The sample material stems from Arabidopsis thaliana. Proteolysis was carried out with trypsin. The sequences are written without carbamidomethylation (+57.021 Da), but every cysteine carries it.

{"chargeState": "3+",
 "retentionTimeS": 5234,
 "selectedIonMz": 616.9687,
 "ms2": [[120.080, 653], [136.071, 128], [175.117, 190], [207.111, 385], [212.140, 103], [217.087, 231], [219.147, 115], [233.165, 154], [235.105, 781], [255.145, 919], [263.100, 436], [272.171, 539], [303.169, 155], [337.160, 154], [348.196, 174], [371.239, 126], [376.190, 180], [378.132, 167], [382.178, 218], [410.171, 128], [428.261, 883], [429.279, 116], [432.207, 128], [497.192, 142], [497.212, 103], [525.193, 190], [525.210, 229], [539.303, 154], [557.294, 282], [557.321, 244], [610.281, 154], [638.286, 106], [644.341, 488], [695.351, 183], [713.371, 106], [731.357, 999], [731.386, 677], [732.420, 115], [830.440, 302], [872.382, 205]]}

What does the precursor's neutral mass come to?
1847.884 Da; that is (m/z − 1.00728) times 3.

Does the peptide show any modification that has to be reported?
No, none to report.

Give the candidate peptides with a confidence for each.
YAIFDFDFVSSEGVPR (99%)

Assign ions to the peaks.
175.117,y1
272.171,y2
371.239,y3
428.261,y4
557.294,y5
644.341,y6
731.357,y7
830.440,y8
235.105,b2
348.196,b3
610.281,b5
872.382,b7
255.145,y2-NH3
539.303,y5-H2O
713.371,y7-H2O
207.111,a2
263.100,FD internal
410.171,FDF internal
525.193,FDFD internal
120.080,imm F

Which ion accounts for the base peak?
m/z 731.357 is y7: the last 7 residues (SSEGVPR), charge 1+.

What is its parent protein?
Actin-depolymerizing factor 3 (ADF3, Q9ZSK4), residues 67 to 82; the same sequence is also encoded elsewhere (other genes: 1).

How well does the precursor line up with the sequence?
m/z calculated: 616.9649. Resulting error: +6.1 ppm.